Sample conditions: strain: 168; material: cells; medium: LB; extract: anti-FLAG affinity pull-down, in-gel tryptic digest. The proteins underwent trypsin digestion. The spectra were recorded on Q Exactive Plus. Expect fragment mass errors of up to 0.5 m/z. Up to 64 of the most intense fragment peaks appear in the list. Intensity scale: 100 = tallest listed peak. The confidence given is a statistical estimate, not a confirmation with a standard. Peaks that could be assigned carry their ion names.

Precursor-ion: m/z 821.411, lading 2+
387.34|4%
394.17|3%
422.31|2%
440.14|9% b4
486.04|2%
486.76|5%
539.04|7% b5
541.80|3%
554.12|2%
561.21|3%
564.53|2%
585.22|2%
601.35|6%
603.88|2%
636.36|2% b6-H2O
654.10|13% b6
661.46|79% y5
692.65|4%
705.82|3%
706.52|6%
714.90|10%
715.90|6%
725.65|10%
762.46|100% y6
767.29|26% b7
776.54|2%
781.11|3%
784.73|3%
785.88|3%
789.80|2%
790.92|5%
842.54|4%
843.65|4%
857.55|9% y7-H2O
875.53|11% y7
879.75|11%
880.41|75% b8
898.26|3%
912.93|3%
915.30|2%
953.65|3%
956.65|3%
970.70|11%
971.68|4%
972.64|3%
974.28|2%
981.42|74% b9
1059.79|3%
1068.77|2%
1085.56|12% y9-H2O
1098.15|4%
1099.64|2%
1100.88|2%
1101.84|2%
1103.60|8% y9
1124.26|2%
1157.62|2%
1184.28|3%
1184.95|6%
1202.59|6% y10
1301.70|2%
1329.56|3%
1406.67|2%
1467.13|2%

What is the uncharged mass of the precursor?
1640.807 Da [(m/z − 1.00728) × 2].

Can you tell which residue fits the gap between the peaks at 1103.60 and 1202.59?
The match is valine (V): gap 98.99, residue mass 99.07.

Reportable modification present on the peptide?
Yes, the peptide carries cyclisation to pyroglutamate on the N-terminus.

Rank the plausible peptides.
[-17.0265]-QQTVVDLLTPEEMR, almost certain, 99%

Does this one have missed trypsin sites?
There are none.

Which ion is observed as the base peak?
The ion y6 accounts for m/z 762.46: the last 6 residues (TPEEMR), charge 1+.

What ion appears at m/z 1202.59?
The ion at m/z 1202.59 is y10, corresponding to the last 10 residues (VDLLTPEEMR), charge 1+.

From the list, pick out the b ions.
b4, b5, b6, b7, b8 and b9.